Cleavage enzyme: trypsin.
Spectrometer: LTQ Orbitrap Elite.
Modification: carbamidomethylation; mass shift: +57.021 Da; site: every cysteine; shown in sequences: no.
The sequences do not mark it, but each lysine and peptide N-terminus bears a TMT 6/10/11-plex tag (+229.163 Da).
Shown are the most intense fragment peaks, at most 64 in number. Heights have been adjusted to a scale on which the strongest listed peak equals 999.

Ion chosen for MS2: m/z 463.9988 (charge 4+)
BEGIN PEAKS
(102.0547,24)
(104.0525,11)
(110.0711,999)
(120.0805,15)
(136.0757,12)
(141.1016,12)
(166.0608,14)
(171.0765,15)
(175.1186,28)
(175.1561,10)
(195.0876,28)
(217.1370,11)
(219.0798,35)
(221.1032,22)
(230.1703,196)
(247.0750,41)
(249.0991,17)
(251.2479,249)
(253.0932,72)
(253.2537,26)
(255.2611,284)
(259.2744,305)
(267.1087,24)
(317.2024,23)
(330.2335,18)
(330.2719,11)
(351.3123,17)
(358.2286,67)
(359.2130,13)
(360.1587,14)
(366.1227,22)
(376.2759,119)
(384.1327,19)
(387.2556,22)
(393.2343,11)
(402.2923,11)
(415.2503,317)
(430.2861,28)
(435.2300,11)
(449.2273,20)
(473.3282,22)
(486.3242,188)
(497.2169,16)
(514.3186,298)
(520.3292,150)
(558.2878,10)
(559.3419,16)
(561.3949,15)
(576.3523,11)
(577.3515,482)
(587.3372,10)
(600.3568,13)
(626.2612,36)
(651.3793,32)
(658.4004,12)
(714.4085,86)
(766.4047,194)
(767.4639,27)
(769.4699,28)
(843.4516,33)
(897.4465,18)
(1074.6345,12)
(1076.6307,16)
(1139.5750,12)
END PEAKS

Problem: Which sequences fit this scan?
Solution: QGVHDMLEHGGSK, probability 0.99

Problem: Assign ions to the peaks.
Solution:
  376.2759 y1
  520.3292 y3
  577.3515 y4
  714.4085 y5
  843.4516 y6
  358.2286 b1
  415.2503 b2
  514.3186 b3
  651.3793 b4
  766.4047 b5
  897.4465 b6
  449.2273 b6++
  1139.5750 b8
  559.3419 y4-H2O
  330.2335 a1
  387.2556 a2
  486.3242 a3
  195.0876 internal HG
  219.0798 internal DM-CO
  247.0750 internal DM
  249.0991 internal EH-H2O
  253.0932 internal HD
  267.1087 internal EH
  360.1587 internal DML
  384.1327 internal HDM
  497.2169 internal HDML
  102.0547 imm E
  104.0525 imm M
  110.0711 imm H
  230.1703 intact tag

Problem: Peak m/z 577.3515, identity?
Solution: At m/z 577.3515 the ion is y4, which denotes the last 4 residues (GGSK), charge 1+.

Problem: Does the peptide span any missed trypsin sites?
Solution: The peptide contains none.

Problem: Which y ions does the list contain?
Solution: y1, y3, y4, y5 and y6.